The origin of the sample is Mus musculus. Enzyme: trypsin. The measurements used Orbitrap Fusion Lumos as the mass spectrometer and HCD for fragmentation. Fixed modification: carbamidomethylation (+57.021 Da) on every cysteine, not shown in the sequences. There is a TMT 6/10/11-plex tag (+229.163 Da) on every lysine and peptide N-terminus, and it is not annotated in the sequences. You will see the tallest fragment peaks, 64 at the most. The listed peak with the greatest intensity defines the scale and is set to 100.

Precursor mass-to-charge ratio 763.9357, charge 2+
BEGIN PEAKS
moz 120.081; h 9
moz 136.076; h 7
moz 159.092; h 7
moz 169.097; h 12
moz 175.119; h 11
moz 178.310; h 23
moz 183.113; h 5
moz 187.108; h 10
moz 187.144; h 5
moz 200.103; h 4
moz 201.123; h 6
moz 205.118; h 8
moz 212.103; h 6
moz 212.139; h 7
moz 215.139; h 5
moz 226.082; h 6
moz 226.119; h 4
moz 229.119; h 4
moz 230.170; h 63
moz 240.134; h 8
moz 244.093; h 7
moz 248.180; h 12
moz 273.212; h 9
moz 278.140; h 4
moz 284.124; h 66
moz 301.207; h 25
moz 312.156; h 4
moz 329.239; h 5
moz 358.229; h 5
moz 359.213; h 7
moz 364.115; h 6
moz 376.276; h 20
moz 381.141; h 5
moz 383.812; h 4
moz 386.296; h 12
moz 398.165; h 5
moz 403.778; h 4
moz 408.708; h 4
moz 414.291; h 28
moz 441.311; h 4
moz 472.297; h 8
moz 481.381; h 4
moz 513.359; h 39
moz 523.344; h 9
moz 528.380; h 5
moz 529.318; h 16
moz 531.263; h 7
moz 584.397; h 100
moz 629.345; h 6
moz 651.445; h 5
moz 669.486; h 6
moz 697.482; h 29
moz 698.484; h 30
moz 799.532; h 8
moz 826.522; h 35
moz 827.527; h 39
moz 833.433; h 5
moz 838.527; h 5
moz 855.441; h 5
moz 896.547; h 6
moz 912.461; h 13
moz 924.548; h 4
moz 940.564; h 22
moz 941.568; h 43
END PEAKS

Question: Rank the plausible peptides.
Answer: AIVAIENPADVSV
Est. probability: 99%
Could also be: n/a

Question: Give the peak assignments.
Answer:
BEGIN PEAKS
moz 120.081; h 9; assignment n/a
moz 136.076; h 7; assignment n/a
moz 159.092; h 7; assignment n/a
moz 169.097; h 12; assignment n/a
moz 175.119; h 11; assignment n/a
moz 178.310; h 23; assignment n/a
moz 183.113; h 5; assignment n/a
moz 187.108; h 10; assignment y2-H2O
moz 187.144; h 5; assignment n/a
moz 200.103; h 4; assignment n/a
moz 201.123; h 6; assignment n/a
moz 205.118; h 8; assignment y2
moz 212.103; h 6; assignment n/a
moz 212.139; h 7; assignment n/a
moz 215.139; h 5; assignment n/a
moz 226.082; h 6; assignment n/a
moz 226.119; h 4; assignment n/a
moz 229.119; h 4; assignment n/a
moz 230.170; h 63; assignment intact tag
moz 240.134; h 8; assignment n/a
moz 244.093; h 7; assignment n/a
moz 248.180; h 12; assignment n/a
moz 273.212; h 9; assignment a1
moz 278.140; h 4; assignment n/a
moz 284.124; h 66; assignment int(PAD)
moz 301.207; h 25; assignment b1
moz 312.156; h 4; assignment n/a
moz 329.239; h 5; assignment n/a
moz 358.229; h 5; assignment n/a
moz 359.213; h 7; assignment n/a
moz 364.115; h 6; assignment n/a
moz 376.276; h 20; assignment n/a
moz 381.141; h 5; assignment n/a
moz 383.812; h 4; assignment n/a
moz 386.296; h 12; assignment a2
moz 398.165; h 5; assignment int(NPAD)
moz 403.778; h 4; assignment n/a
moz 408.708; h 4; assignment n/a
moz 414.291; h 28; assignment b2
moz 441.311; h 4; assignment n/a
moz 472.297; h 8; assignment n/a
moz 481.381; h 4; assignment n/a
moz 513.359; h 39; assignment b3
moz 523.344; h 9; assignment n/a
moz 528.380; h 5; assignment n/a
moz 529.318; h 16; assignment n/a
moz 531.263; h 7; assignment n/a
moz 584.397; h 100; assignment b4
moz 629.345; h 6; assignment n/a
moz 651.445; h 5; assignment n/a
moz 669.486; h 6; assignment a5
moz 697.482; h 29; assignment b5
moz 698.484; h 30; assignment n/a
moz 799.532; h 8; assignment n/a
moz 826.522; h 35; assignment b6
moz 827.527; h 39; assignment n/a
moz 833.433; h 5; assignment n/a
moz 838.527; h 5; assignment n/a
moz 855.441; h 5; assignment n/a
moz 896.547; h 6; assignment n/a
moz 912.461; h 13; assignment n/a
moz 924.548; h 4; assignment n/a
moz 940.564; h 22; assignment b7
moz 941.568; h 43; assignment n/a
END PEAKS

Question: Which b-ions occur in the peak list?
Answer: b1, b2, b3, b4, b5, b6 and b7.

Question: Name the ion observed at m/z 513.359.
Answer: m/z 513.359 is b3: the first 3 residues (AIV), charge 1+.